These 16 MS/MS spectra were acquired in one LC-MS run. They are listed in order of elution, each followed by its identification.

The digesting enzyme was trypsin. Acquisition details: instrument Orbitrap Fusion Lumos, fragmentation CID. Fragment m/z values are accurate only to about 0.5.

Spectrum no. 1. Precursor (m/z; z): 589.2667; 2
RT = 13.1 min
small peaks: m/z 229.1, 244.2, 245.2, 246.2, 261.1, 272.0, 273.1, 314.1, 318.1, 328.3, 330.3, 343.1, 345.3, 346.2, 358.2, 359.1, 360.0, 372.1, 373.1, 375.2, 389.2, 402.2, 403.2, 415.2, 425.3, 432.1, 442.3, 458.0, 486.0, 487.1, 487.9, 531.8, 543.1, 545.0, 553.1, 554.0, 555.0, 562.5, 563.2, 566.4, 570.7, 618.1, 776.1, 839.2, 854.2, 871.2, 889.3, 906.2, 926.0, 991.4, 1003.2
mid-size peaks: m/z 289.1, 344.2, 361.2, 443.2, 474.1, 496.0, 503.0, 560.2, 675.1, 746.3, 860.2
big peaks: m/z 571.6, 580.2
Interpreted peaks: y2 289.1, y3 402.2, y5 560.2, y7 746.3, y8 860.2, y9 991.4, y9 2+ 496.0, b3 318.1, b4 432.1, b5 503.0, b6 618.1, b7 675.1, b8 776.1, b9 889.3, b5-NH3 486.0, b9-H2O 871.2, precursor-H2O 2+ 580.2
Peptide call: DAMNADGTINR, probability 0.99

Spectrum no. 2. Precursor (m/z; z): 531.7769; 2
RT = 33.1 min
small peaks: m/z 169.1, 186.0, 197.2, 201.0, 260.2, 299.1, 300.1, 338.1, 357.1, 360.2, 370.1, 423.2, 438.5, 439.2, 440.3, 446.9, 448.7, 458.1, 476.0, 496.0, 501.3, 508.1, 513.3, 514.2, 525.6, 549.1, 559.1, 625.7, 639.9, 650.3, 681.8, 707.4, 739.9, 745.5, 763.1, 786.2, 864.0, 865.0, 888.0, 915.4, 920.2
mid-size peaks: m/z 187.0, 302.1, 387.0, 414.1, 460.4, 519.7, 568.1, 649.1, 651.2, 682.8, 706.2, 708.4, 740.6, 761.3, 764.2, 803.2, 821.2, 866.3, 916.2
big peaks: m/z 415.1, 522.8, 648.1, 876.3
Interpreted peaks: y3 423.2, y5 648.1, y6 761.3, y7 876.3, b2 187.0, b3 302.1, b4 415.1, b7 803.2, b8 916.2, b7-NH3 786.2, a4 387.0, precursor-H2O 2+ 522.8, y5 13C 649.1
Peptide call: GEDLPQYIK, probability 0.98

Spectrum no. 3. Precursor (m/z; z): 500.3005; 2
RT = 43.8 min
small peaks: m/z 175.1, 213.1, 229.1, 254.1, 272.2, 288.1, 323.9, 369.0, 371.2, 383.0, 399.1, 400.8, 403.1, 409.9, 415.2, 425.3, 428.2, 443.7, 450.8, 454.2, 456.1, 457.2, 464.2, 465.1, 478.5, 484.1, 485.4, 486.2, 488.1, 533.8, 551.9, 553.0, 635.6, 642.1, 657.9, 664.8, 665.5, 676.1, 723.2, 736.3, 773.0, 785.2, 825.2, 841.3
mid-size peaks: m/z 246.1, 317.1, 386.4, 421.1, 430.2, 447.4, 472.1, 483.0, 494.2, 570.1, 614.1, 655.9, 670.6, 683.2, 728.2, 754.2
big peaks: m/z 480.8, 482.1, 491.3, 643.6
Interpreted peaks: y2 246.1, y3 317.1, y4 430.2, y6 614.1, y7 728.2, y8 841.3, y8 2+ 421.1, b6 570.1, b7 683.2, b8 754.2, b9 825.2, b3-H2O 254.1, b4-NH3 369.0, b5-NH3 482.1, b8-H2O 736.3, precursor-H2O 2+ 491.3, b5-NH3 13C 483.0
Peptide call: ASINLALAAR, probability 0.99

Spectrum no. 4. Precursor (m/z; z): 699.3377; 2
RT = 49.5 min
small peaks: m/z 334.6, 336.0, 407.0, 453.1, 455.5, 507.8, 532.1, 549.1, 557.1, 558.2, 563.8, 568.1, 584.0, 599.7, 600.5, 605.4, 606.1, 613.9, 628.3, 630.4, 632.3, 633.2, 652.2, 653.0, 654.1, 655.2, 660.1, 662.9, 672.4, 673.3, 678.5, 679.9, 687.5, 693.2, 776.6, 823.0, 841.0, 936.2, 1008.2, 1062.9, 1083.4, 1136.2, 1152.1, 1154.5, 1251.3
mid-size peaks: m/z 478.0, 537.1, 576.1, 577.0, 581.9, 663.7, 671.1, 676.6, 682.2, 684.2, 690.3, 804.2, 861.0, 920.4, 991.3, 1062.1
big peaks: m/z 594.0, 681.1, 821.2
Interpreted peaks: y4 537.1, y5 594.0, y6 693.2, y7 821.2, y8 920.4, y9 991.3, b3 336.0, b4 407.0, b5 478.0, b6 577.0, b8 804.2, b10 1008.2, b11 1136.2, b12 1251.3, y5-H2O 576.1, a6 549.1, precursor-H2O 2+ 690.3
Peptide call: DGYAAVQVGFQDK, probability 0.99

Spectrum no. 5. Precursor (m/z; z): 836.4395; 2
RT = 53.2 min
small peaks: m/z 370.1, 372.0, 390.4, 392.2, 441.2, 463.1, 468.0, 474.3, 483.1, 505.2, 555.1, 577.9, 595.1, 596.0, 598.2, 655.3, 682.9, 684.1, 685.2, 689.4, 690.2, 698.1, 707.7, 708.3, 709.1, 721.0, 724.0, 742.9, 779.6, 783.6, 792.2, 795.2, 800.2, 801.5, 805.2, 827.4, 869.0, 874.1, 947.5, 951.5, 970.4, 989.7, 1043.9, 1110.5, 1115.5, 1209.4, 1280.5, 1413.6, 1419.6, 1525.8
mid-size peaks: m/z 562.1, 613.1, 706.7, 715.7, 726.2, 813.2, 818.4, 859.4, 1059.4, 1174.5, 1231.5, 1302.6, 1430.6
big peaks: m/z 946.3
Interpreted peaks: y4 392.2, y5 463.1, y6 562.1, y9 859.4, y10 946.3, y11 1059.4, y12 1174.5, y13 1231.5, y14 1302.6, y15 1430.6, y15 2+ 715.7, b3 370.1, b4 441.2, b6 613.1, b7 726.2, b8 813.2, b11 1110.5, b12 1209.4, b13 1280.5, b16 1525.8, y15-NH3 1413.6, y15-H2O 2+ 706.7, b6-H2O 595.1, b7-H2O 708.3, b7-NH3 709.1, b8-H2O 795.2, a7 698.1, precursor-H2O 2+ 827.4
Peptide call: IQQAGDISPTVVAGGMK, probability 0.99

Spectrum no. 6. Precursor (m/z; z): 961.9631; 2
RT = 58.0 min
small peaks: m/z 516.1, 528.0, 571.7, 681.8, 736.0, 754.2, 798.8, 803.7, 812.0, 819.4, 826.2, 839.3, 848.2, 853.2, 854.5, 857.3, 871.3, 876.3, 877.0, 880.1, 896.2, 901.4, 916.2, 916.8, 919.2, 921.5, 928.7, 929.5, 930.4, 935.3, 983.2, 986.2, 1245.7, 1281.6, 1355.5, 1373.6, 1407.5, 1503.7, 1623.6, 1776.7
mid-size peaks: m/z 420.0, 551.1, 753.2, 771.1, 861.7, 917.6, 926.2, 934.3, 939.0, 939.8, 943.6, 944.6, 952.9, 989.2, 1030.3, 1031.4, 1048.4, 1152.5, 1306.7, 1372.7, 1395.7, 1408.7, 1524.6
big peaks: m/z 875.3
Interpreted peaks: y4 420.0, y5 551.1, y8 875.3, y9 989.2, y10 1152.5, y11 1281.6, y12 1395.7, y13 1524.6, y14 1623.6, y15 2+ 861.7, b5 528.0, b7 771.1, b8 934.3, b9 1048.4, b12 1372.7, b13 1503.7, b16 1776.7, y8-H2O 857.3, b7-H2O 753.2, b8-H2O 916.2, b9-H2O 1030.3, b9-NH3 1031.4, b12-NH3 1355.5, precursor-H2O 2+ 952.9, y8 13C 876.3, b8 13C 935.3, b12 13C 1373.6
Peptide call: TVVVENEYNPNIMDASK, probability 0.99

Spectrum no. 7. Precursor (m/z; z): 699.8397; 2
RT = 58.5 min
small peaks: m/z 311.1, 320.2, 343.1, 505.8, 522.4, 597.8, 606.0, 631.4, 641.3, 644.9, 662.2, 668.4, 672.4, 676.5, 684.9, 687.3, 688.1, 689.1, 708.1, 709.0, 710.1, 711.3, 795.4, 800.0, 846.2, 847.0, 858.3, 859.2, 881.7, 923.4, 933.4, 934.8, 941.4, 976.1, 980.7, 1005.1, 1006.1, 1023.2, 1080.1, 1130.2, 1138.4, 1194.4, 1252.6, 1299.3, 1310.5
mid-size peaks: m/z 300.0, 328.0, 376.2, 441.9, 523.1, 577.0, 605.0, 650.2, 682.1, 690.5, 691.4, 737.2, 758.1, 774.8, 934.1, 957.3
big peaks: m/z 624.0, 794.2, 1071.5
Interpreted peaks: y3 376.2, y4 523.1, y5 624.0, y6 737.2, y7 794.2, y8 957.3, y9 1071.5, y10 1299.3, y10 2+ 650.2, b2 328.0, b3 441.9, b4 605.0, b5 662.2, b8 1023.2, b5-NH3 644.9, b6-NH3 758.1, b7-H2O 858.3, b8-NH3 1006.1, a2 300.0, a4 577.0, precursor-H2O 2+ 690.5
Peptide call: VC(+125.05)NYGLTFTQK, probability 0.99

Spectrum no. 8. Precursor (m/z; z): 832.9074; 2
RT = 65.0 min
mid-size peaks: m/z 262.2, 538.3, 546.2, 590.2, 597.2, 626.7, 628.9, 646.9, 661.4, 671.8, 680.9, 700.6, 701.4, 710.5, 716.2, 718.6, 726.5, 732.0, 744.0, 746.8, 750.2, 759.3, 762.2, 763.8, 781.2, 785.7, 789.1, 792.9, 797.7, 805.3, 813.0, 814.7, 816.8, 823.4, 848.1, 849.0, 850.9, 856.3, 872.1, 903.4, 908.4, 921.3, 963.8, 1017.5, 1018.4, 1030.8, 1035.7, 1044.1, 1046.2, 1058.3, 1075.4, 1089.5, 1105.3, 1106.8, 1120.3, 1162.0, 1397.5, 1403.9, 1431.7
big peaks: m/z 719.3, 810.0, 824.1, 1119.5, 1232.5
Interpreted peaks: y5 590.2, y9 903.4, y10 1018.4, y11 1119.5, y12 1232.5, y15 2+ 759.3, b5 546.2, b7 762.2, b11 1075.4, b14 1431.7, precursor-H2O 2+ 824.1, y11 13C 1120.3
Peptide call: FDGILTDNGAANLESK, probability 0.99

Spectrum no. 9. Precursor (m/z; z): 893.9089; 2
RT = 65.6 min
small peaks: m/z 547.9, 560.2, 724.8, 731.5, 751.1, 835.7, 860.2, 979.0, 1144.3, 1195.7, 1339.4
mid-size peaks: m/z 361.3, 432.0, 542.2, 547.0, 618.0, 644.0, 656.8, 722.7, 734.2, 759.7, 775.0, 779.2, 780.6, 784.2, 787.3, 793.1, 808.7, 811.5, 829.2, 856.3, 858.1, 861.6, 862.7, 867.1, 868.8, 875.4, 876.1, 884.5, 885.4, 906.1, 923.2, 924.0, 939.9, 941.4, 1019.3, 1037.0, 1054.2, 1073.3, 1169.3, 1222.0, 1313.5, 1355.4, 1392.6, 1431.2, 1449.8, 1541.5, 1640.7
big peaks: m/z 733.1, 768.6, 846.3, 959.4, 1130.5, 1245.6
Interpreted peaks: y4 432.0, y5 547.0, y6 618.0, y7 733.1, y8 846.3, y9 959.4, y10 1073.3, y11 1130.5, y12 1245.6, y13 1392.6, y15 2+ 768.6, b5 542.2, b6 656.8, b10 1054.2, b11 1169.3, b13 1355.4, b15 1541.5, b16 1640.7, y8-NH3 829.2, b9-H2O 923.2, b9 or y9-H2O 941.4, y5 13C 547.9, y7 13C 734.2
Peptide call: YSSGFDGNIIDADADVK, probability 0.99

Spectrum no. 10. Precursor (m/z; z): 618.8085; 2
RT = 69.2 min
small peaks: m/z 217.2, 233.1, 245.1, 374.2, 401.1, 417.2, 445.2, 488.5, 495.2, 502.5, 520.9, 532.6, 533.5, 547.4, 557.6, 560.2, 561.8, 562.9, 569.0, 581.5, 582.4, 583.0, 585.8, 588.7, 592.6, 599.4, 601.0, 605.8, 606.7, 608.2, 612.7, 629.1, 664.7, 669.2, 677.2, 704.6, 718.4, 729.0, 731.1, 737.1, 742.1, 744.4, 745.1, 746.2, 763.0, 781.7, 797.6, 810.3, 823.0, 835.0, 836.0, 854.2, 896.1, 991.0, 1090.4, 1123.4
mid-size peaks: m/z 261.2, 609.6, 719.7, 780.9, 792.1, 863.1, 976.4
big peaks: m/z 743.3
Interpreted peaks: y3 401.1, y4 629.1, y5 792.1, y6 863.1, y7 976.4, y8 1123.4, b2 261.2, b3 374.2, b4 445.2, b5 608.2, a2 233.1, precursor-H2O 2+ 609.6
Peptide call: IFIAYC(+125.05)PER, probability 0.99

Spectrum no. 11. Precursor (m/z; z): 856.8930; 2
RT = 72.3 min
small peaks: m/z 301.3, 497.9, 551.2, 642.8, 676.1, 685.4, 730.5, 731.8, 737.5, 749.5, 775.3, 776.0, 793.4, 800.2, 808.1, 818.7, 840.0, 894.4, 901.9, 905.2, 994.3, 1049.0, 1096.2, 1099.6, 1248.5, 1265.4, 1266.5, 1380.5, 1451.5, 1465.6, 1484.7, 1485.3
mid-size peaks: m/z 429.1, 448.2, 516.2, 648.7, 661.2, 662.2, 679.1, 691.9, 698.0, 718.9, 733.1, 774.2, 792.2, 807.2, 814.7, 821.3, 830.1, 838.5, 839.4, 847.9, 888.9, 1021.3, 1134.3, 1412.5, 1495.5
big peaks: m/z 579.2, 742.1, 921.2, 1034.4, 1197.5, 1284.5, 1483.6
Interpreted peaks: y4 448.2, y10 1197.5, y11 1284.5, y11 2+ 642.8, y12 1412.5, y13 1483.6, y13 2+ 742.1, b3 301.3, b4 429.1, b5 516.2, b11 1265.4, b12 1380.5, b13 1495.5, y13-H2O 1465.6, b5-H2O 497.9, b11-NH3 1248.5, precursor-H2O 2+ 847.9, y13 13C 1484.7
Peptide call: TQAQSFINDIM(+15.99)DDAK, probability 0.99

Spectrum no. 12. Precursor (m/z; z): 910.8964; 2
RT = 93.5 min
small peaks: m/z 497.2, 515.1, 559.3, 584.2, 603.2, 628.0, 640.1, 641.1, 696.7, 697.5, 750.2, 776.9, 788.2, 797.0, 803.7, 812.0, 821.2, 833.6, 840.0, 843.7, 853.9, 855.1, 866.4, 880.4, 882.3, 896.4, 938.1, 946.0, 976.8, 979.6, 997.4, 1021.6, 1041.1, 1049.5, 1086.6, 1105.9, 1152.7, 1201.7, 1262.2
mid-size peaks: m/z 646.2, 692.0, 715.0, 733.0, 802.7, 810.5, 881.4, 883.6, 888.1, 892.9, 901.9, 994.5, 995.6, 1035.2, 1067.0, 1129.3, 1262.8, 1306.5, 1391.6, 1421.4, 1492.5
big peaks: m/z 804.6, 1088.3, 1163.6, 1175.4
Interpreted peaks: y5 692.0, y9 1088.3, y10 1175.4, y11 1306.5, y12 1421.4, y13 1492.5, b6 515.1, b7 646.2, b8 733.0, b12 1129.3, b6-H2O 497.2, b7-H2O 628.0, precursor-H2O 2+ 901.9
Peptide call: AGVTADMSPADIC(+125.05)DAMK, probability 0.90

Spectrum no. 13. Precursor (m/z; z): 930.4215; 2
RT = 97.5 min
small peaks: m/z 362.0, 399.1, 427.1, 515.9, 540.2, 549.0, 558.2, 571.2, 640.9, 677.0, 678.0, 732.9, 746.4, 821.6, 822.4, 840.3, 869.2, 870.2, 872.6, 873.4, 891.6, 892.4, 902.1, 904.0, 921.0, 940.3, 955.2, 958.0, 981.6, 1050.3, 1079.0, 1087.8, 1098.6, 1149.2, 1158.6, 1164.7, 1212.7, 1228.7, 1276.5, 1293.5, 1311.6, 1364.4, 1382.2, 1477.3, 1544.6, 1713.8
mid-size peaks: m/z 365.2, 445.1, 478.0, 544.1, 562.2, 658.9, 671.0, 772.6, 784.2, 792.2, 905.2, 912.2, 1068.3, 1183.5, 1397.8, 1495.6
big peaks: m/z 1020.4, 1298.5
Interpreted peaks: y3 365.2, y4 478.0, y5 549.0, y7 792.2, y8 905.2, y9 1020.4, y10 1183.5, y11 1298.5, y12 1397.8, y13 1544.6, y13 2+ 772.6, b5 562.2, b6 677.0, b7 840.3, b8 955.2, b9 1068.3, b11 1311.6, b13 1495.6, b4-H2O 445.1, b5-H2O 544.1, b6-H2O 658.9, b7-H2O 822.4, b9-H2O 1050.3, b11-H2O 1293.5, b12-H2O 1364.4
Peptide call: EGEFVDYDINEALSMK, probability 0.99

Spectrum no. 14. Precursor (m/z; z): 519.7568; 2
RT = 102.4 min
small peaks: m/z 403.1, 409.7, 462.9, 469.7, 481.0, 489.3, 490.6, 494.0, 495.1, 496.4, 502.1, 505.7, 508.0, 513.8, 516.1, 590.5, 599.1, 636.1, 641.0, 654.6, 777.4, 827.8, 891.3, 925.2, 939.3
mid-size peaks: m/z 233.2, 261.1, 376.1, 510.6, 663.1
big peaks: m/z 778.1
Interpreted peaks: y2 403.1, y3 516.1, y4 663.1, y5 778.1, y6 891.3, b2 261.1, b3 376.1, b5 636.1, a2 233.2, a4 495.1, precursor-H2O 2+ 510.6
Peptide call: FLDFLC(+125.05)R, probability 0.99

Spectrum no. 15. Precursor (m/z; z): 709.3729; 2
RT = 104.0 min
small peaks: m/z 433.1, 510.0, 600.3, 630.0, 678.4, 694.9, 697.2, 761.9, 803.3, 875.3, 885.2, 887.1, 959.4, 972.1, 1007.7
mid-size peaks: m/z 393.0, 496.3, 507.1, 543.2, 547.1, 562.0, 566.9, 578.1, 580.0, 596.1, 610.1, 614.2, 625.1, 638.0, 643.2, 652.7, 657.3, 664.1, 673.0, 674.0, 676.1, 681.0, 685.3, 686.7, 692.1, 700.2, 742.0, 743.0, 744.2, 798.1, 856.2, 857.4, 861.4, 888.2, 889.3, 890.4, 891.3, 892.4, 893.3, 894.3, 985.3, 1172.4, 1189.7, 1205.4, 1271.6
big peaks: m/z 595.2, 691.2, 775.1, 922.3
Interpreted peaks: y4 547.1, y5 676.1, y6 775.1, y7 922.3, y10 2+ 595.2, y11 2+ 652.7, b6 643.2, b10 1172.4, b6-H2O 625.1, precursor-H2O 2+ 700.2
Peptide call: LDGPLFVEWDVK, probability 0.99

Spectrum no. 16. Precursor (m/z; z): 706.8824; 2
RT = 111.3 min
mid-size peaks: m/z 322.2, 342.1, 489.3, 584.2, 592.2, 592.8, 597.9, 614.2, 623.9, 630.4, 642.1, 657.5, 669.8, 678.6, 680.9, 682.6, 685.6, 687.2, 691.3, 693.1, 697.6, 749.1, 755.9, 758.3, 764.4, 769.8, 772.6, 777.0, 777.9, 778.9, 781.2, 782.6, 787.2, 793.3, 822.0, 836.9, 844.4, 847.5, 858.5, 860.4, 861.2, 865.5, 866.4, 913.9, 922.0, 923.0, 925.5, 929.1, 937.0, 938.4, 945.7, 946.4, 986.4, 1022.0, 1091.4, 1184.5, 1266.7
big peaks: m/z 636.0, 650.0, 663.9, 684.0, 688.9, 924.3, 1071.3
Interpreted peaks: y5 663.9, y6 777.0, y7 924.3, y8 1071.3, y9 1184.5, y9 2+ 592.8, b3 342.1, b4 489.3, b5 636.0, b6 749.1, b9 1091.4, precursor-H2O 2+ 697.6, y6 13C 777.9, y7 13C 925.5
Peptide call: DILFFIDNIFR, probability 0.99